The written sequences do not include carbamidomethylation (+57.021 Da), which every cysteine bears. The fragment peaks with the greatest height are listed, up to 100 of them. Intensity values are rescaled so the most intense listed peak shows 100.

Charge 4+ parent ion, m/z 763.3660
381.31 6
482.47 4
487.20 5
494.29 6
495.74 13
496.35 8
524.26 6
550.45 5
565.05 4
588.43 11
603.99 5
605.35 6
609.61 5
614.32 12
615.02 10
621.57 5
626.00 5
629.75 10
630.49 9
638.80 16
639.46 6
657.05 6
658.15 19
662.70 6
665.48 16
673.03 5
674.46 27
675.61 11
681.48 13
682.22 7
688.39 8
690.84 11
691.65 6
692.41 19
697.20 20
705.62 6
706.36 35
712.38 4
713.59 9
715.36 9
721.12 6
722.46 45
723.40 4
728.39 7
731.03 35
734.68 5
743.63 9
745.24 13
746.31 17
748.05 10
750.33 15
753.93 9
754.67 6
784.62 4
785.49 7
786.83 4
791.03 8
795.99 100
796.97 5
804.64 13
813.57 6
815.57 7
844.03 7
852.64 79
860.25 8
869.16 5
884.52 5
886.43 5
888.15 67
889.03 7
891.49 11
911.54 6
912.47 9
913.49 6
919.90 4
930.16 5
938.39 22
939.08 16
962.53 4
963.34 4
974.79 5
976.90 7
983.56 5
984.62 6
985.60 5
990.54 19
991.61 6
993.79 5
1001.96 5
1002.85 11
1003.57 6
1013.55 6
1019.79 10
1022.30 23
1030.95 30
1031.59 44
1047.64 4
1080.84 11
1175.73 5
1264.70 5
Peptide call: WNHNEPLVGQTALFESGAHFNPSQGFR[Label:13C(6)15N(4)] [very strong, 99%]
Modified residues: a heavy SILAC label on R27
Theoretical neutral mass: 3049.4459 Da
Mass error: -3.6 ppm
Backbone bonds with an ion: 12 of 26
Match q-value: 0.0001
Source protein: Uncharacterized protein (NWMN_2045, A0A0H3K9S4)
Position in protein: 17-43
Organism: Staphylococcus aureus
Observed mass: 3049.435 Da
Order not fixed by the main ion series: W1-E5, P6-L7, E15-S16, G17-H19, N21-R27
What each peak is: 495.74 = b8^2; 588.43 = b10^2; 614.32 = y11^2; 638.80 = b11^2; 674.46 = b12^2; 697.20 = b19^3; 722.46 = y13^2; 731.03 = b13^2; 746.31 = b20^3; 750.33 = a6; 791.03 = y22^3; 795.99 = y14^2; 804.64 = b14^2; 852.64 = y15^2; 888.15 = y16^2; 891.49 = b7; 912.47 = b16^2; 938.39 = y17^2; 990.54 = b8; 991.61 = b8 iso1; 1002.85 = y18^2; 1030.95 = y19^2; 1047.64 = b9; 1080.84 = y20^2

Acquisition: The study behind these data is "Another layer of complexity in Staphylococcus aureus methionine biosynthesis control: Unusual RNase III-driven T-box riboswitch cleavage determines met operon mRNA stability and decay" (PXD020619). The sample was sourced from Staphylococcus aureus subsp. aureus str. Newman. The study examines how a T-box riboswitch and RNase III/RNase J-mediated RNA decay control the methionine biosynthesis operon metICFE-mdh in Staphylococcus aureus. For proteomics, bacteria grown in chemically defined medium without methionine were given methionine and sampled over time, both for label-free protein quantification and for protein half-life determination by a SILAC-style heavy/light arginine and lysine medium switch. The sample was digested using trypsin. The spectra were recorded with CID fragmentation. Fragment m/z values are accurate only to about 0.5.